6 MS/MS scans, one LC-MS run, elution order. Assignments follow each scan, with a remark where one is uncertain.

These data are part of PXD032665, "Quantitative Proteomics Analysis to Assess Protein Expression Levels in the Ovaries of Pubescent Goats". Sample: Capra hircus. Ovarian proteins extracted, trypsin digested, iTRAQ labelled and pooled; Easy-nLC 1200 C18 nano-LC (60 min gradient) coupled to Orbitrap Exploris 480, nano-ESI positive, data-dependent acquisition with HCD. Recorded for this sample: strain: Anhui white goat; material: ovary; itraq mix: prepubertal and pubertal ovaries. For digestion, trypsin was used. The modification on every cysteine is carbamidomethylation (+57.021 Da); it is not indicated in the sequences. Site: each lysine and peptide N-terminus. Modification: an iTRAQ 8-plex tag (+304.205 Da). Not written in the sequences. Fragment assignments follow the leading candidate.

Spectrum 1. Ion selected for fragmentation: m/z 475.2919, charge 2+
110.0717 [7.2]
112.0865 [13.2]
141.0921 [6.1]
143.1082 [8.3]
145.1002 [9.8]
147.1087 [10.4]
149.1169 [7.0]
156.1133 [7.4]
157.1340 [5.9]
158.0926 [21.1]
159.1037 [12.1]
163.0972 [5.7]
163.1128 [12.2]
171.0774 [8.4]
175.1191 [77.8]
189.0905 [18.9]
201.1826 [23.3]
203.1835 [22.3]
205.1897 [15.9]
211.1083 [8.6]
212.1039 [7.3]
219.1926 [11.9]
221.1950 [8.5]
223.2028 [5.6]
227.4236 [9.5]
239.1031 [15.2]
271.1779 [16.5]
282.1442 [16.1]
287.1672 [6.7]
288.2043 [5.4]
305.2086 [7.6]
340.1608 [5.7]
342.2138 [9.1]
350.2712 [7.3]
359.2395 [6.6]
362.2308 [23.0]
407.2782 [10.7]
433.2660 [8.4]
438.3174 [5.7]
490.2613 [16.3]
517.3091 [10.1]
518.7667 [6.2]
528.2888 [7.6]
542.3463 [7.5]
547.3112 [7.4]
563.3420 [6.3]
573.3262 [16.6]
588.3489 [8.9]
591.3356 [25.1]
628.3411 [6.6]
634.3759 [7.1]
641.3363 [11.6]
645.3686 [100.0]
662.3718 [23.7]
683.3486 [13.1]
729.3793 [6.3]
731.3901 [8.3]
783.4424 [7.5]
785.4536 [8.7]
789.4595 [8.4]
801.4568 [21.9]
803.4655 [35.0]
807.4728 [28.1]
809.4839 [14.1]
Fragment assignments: {"112.0865": "R-NH3 immonium", "158.0926": "y1-NH3", "175.1191": "y1", "271.1779": "y2-NH3", "288.2043": "y2", "342.2138": "y3-NH3", "359.2395": "y3", "362.2308": "b1", "433.2660": "b2", "517.3091": "y5", "563.3420": "a4", "573.3262": "b4-H2O", "588.3489": "y6", "591.3356": "b4", "662.3718": "b5"}
Leading candidate: GAGTALR (65%)

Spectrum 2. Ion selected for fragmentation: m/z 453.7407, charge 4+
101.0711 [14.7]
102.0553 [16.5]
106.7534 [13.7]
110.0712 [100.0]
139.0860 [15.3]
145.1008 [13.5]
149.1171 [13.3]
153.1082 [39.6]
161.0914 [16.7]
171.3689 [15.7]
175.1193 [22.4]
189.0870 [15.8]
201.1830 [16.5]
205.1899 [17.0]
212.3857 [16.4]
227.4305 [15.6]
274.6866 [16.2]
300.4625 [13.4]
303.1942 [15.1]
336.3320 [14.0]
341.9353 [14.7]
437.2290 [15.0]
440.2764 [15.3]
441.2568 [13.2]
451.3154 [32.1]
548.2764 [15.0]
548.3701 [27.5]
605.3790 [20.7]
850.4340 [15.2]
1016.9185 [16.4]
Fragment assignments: none made
Leading candidate: unassigned

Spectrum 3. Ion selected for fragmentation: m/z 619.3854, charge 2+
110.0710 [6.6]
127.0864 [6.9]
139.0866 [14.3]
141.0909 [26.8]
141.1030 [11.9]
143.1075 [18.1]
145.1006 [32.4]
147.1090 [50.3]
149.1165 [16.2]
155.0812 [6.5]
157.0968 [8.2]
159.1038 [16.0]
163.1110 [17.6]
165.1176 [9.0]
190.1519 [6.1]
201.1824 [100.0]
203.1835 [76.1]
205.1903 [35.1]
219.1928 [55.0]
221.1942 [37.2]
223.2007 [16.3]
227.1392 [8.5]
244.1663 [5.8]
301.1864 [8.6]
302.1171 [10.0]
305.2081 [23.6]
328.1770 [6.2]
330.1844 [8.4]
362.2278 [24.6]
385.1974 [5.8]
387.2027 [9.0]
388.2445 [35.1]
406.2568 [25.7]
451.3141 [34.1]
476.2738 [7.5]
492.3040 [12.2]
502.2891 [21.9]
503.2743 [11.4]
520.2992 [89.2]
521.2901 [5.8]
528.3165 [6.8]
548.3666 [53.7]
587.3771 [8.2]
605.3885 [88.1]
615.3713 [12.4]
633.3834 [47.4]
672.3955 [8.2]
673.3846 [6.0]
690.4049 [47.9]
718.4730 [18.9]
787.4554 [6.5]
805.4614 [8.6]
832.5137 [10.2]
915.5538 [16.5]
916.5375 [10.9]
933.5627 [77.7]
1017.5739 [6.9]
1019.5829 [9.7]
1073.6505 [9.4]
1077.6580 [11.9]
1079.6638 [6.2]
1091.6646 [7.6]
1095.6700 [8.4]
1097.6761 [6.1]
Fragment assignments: {"305.2081": "tag ion", "451.3141": "y1", "492.3040": "a3", "502.2891": "b3-H2O", "520.2992": "b3", "548.3666": "y2", "587.3771": "y3-H2O", "605.3885": "y3", "615.3713": "b4-H2O", "633.3834": "b4", "672.3955": "b5-H2O", "690.4049": "b5", "718.4730": "y4", "787.4554": "b6"}
Leading candidate: ASGLGPK (55%)

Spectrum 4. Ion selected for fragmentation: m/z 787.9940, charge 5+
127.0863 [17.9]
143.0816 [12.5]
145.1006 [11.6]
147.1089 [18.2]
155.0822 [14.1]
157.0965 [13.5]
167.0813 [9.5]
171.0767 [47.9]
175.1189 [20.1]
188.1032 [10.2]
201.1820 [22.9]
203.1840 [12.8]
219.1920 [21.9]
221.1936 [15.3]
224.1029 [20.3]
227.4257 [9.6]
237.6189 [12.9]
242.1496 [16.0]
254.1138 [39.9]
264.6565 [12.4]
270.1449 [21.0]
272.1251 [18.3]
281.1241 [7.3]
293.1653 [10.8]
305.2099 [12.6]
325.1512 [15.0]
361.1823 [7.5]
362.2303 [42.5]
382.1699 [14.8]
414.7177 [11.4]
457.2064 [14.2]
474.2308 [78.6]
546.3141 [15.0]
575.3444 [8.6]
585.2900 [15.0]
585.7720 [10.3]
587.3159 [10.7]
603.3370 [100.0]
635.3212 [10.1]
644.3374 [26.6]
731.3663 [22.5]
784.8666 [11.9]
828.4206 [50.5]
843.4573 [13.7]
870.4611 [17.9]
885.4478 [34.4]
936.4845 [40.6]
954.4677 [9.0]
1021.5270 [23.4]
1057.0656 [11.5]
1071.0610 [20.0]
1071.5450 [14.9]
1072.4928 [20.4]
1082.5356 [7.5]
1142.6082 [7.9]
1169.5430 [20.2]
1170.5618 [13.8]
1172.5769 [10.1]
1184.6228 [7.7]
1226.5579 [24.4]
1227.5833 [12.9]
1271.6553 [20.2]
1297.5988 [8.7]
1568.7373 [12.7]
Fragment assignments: none made
Leading candidate: none found

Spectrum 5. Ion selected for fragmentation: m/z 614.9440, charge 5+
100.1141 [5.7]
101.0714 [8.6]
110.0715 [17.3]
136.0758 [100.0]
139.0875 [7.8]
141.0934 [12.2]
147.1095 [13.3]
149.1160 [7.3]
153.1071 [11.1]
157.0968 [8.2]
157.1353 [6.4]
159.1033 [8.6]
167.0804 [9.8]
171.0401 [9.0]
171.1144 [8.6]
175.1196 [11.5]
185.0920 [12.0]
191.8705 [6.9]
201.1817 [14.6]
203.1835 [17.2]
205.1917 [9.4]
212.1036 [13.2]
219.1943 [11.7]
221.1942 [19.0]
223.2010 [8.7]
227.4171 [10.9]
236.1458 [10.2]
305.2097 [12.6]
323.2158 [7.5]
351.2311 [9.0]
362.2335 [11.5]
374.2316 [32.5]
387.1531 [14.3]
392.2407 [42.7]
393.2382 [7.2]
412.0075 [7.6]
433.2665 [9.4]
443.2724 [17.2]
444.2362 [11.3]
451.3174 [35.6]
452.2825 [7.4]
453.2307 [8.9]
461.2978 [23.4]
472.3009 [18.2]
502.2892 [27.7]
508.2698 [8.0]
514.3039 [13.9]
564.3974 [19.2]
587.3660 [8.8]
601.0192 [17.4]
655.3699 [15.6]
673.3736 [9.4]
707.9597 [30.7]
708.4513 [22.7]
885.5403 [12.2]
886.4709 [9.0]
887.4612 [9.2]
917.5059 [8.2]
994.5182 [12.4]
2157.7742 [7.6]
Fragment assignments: {"110.0715": "H immonium", "136.0758": "Y immonium", "157.0968": "int. PS-CO", "167.0804": "int. PS-H2O", "185.0920": "int. PS", "305.2097": "tag ion", "351.2311": "y3 2+", "392.2407": "b1", "443.2724": "y5 2+", "451.3174": "y1", "461.2978": "a2", "472.3009": "y7 3+", "564.3974": "y2", "601.0192": "y11 3+", "655.3699": "y12 3+", "673.3736": "b4", "707.9597": "y7 2+", "885.5403": "y5", "994.5182": "b7"}
Leading candidate: SPPSYSALYPSSDPKPSHLK (98%)

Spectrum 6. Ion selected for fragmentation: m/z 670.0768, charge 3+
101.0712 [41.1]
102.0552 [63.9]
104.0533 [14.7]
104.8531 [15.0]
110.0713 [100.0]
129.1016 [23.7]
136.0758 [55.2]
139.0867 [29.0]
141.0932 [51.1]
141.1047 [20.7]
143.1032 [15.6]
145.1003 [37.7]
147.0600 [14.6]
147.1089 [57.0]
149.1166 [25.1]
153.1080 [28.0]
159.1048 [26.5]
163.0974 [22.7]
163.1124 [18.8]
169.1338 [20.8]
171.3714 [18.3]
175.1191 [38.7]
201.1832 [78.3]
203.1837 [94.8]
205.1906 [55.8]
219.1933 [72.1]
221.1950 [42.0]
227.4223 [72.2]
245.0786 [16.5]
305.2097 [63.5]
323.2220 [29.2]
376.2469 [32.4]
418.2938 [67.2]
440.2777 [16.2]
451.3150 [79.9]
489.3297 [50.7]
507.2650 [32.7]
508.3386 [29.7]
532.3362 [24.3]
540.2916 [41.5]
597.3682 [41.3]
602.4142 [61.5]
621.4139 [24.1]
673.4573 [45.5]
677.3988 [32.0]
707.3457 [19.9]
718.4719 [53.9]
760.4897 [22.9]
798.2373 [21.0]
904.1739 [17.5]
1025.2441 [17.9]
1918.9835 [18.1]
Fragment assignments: {"101.0712": "Q immonium", "305.2097": "tag ion", "376.2469": "b1", "451.3150": "y1", "489.3297": "b2", "508.3386": "y2", "602.4142": "b3", "621.4139": "y3", "673.4573": "b4", "718.4719": "y4", "760.4897": "b5"}
Leading candidate: ALLASQTSLTPLGK (98%)